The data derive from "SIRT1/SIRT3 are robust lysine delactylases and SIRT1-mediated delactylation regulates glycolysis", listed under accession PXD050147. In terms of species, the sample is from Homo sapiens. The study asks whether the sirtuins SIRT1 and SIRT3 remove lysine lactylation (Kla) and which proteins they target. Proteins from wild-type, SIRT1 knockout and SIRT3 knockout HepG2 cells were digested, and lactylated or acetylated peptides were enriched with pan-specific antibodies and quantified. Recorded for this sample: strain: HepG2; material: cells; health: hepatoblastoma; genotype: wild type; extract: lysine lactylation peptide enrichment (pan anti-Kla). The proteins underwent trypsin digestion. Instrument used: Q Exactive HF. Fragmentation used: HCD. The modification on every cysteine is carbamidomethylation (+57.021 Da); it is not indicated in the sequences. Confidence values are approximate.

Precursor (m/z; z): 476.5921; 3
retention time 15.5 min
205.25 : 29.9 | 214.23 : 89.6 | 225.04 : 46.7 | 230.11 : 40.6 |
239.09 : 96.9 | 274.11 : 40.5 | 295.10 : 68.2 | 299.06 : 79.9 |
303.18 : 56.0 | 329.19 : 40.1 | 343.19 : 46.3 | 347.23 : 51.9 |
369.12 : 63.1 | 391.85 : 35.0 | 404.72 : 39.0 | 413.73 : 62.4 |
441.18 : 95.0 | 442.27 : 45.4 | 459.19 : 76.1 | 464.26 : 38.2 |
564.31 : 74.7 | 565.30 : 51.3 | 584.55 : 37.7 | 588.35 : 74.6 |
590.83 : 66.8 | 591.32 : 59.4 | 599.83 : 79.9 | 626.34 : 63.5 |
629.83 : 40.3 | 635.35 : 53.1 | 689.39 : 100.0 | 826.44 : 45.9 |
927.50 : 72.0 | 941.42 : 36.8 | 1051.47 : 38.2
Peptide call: SAAAK[Lactyl]THTTALAGR (confidence 75%); or anything else (confidence 25%)
Peak annotations: 230.11 (b3), 303.18 (y3), 404.72 (y8-H2O 2+), 413.73 (y8 2+), 464.26 (y9 2+), 564.31 (y10 2+), 588.35 (y6), 590.83 (y11-H2O 2+), 591.32 (y11-NH3 2+), 599.83 (y11 2+), 626.34 (y12-H2O 2+), 635.35 (y12 2+), 689.39 (y7), 927.50 (y9)